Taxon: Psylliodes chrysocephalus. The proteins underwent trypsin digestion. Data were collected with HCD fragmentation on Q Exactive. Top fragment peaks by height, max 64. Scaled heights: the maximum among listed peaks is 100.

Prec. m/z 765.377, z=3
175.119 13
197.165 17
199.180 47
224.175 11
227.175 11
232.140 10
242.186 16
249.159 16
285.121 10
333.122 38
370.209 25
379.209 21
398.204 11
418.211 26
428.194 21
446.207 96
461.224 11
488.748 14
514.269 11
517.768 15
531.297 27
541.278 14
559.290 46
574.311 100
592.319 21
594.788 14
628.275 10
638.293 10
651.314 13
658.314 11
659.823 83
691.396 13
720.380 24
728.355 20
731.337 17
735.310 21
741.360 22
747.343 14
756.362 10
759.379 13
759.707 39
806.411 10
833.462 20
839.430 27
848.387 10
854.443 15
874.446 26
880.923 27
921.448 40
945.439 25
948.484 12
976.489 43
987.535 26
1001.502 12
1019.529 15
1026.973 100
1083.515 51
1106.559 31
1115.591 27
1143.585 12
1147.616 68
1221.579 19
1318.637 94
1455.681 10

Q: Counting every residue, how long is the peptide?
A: 20 residues long.

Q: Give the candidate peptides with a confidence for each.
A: KLYESAFHPDSGELQNVFGR
Probability correct: 99%
Next best: none close

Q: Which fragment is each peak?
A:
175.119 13 y1
197.165 17 ?
199.180 47 ?
224.175 11 b2-18
227.175 11 ?
232.140 10 y2
242.186 16 b2
249.159 16 ?
285.121 10 ?
333.122 38 ?
370.209 25 ?
379.209 21 y3
398.204 11 ?
418.211 26 NVFG internal
428.194 21 ?
446.207 96 ?
461.224 11 ?
488.748 14 b8^2
514.269 11 ?
517.768 15 ?
531.297 27 ?
541.278 14 ?
559.290 46 ?
574.311 100 ?
592.319 21 y5
594.788 14 b10^2
628.275 10 ?
638.293 10 ?
651.314 13 y12-17^2
658.314 11 ?
659.823 83 y12^2
691.396 13 ?
720.380 24 y6
728.355 20 y13^2
731.337 17 b13^2
735.310 21 ?
741.360 22 ?
747.343 14 ?
756.362 10 ?
759.379 13 precursor-18^3
759.707 39 precursor-17^3
806.411 10 ?
833.462 20 y7
839.430 27 b7
848.387 10 ?
854.443 15 ?
874.446 26 ?
880.923 27 y16^2
921.448 40 ?
945.439 25 y17^2
948.484 12 ?
976.489 43 b8
987.535 26 ?
1001.502 12 ?
1019.529 15 y9
1026.973 100 y18^2
1083.515 51 y19^2
1106.559 31 y10
1115.591 27 ?
1143.585 12 ?
1147.616 68 ?
1221.579 19 y11
1318.637 94 y12
1455.681 10 ?